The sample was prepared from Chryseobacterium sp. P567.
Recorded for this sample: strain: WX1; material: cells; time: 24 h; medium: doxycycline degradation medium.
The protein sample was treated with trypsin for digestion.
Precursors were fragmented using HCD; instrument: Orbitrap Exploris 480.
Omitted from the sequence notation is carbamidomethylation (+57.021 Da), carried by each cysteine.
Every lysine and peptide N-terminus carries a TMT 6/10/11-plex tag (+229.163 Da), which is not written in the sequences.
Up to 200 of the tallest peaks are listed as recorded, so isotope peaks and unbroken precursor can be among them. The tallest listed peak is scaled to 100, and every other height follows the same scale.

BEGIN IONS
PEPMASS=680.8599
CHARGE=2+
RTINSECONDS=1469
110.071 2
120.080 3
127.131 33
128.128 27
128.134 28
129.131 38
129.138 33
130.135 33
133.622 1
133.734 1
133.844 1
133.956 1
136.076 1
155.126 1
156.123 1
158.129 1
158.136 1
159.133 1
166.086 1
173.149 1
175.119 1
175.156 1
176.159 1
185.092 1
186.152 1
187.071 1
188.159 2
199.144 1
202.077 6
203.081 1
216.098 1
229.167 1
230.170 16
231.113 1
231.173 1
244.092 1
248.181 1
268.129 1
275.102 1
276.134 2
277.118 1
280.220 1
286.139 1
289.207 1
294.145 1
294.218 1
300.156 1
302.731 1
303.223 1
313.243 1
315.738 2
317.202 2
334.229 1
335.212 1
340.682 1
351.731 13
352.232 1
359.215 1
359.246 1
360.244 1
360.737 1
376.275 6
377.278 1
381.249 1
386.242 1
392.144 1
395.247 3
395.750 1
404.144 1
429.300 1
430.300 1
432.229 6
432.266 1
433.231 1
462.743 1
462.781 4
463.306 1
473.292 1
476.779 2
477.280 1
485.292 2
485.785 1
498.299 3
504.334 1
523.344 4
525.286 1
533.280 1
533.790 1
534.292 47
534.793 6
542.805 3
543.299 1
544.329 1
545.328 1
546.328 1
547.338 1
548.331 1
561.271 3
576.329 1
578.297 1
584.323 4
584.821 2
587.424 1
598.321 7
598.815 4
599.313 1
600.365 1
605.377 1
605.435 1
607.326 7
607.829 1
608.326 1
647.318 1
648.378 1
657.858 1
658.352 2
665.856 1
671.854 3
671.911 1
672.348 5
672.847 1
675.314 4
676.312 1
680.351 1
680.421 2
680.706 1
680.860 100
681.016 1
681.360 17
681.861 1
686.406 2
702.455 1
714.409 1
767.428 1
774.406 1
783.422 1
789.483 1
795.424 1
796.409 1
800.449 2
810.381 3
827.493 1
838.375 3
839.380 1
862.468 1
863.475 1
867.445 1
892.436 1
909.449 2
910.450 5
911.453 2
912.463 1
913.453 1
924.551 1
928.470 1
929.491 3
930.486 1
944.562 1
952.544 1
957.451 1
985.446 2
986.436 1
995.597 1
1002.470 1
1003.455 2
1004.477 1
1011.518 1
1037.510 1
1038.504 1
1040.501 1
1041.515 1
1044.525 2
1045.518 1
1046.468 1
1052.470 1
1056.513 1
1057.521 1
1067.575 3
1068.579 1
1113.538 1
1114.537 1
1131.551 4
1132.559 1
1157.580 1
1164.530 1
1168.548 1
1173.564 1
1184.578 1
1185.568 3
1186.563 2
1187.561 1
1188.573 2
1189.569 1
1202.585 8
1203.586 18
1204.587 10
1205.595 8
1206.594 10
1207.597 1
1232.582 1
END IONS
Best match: SDENYFK, 0.99
Elemental formula: C56[13C]8H95N11[15N]2O19
Monoisotopic mass: 1359.7076 Da
Explained intensity: 58%
Backbone bonds with an ion: 6 of 6
Measured neutral mass: 1359.705 Da
Peak annotations: 120.080 [immonium F]; 127.131 [reporter ion]; 128.128 [reporter ion]; 128.134 [reporter ion]; 129.131 [reporter ion]; 129.138 [reporter ion]; 130.135 [reporter ion]; 136.076 [immonium Y]; 230.170 [tag ion]; 231.173 [tag ion M+1]; 289.207 [a1]; 317.202 [b1]; 359.246 [y1-NH3]; 376.275 [y1]; 377.278 [y1 M+1]; 432.229 [b2]; 433.231 [b2 M+1]; 523.344 [y2]; 533.280 [a3]; 561.271 [b3]; 647.318 [a4]; 671.854 [prec-H2O++]; 672.348 [prec-NH3++]; 672.847 [prec-NH3++ M+1]; 675.314 [b4]; 676.312 [b4 M+1]; 680.860 [prec++]; 681.360 [prec++ M+1]; 681.861 [prec++ M+2]; 686.406 [y3]; 783.422 [y4-NH3]; 800.449 [y4]; 810.381 [a5]; 838.375 [b5]; 839.380 [b5 M+1]; 929.491 [y5]; 930.486 [y5 M+1]; 957.451 [a6]; 985.446 [b6]; 1044.525 [y6]